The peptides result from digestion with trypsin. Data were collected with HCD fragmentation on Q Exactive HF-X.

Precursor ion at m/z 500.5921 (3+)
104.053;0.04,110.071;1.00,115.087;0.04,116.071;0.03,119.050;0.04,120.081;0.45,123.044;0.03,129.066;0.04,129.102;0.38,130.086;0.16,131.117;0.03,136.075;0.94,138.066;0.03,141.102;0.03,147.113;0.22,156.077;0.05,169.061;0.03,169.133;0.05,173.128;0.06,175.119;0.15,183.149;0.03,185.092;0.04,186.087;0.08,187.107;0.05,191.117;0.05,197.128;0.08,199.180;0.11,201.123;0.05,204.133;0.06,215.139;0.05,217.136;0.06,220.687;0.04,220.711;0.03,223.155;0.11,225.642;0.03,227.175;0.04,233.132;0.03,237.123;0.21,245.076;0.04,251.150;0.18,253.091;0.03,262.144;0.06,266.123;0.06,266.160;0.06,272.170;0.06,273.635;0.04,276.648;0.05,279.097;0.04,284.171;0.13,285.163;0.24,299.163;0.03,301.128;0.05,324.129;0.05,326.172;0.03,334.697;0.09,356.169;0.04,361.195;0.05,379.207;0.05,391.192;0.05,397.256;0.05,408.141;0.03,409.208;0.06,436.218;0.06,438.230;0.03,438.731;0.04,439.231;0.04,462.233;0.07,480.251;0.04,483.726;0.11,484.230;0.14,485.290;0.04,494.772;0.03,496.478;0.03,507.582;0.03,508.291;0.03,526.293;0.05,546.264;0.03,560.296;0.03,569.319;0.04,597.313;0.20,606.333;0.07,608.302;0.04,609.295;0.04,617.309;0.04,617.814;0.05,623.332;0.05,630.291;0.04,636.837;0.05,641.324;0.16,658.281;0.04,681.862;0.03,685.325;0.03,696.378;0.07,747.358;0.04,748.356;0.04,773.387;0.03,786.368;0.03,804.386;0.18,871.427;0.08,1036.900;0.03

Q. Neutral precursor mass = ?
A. Evaluating 3 × (m/z − 1.00728) gives 1498.754 Da.

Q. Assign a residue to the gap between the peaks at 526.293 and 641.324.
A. Observed difference: 115.031. Matching residue: aspartate (D). Residue mass: 115.027.

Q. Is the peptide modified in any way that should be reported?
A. No, there is none to report.

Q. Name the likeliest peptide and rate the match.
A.
* FAHQLVYDELHK, very high, 99%

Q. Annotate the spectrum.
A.
* 110.071 = immonium H
* 120.081 = immonium F
* 129.102 = y1-H2O
* 130.086 = y1-NH3
* 136.075 = immonium Y
* 147.113 = y1
* 191.117 = a2
* 245.076 = DE internal
* 266.123 = HQ internal
* 266.160 = y2-H2O
* 279.097 = YD internal
* 284.171 = y2
* 299.163 = b5²⁺
* 356.169 = b3
* 397.256 = y3
* 408.141 = YDE internal
* 484.230 = b4
* 508.291 = y4-H2O
* 526.293 = y4
* 569.319 = a5
* 597.313 = b5
* 641.324 = y5
* 696.378 = b6
* 804.386 = y6
Probable co-eluting peptide: HLQTYGEHYPLDHFDK/4 at m/z 500.74, with b2 251.150, b3 379.207, y3 409.208, y4 546.264, y7 871.427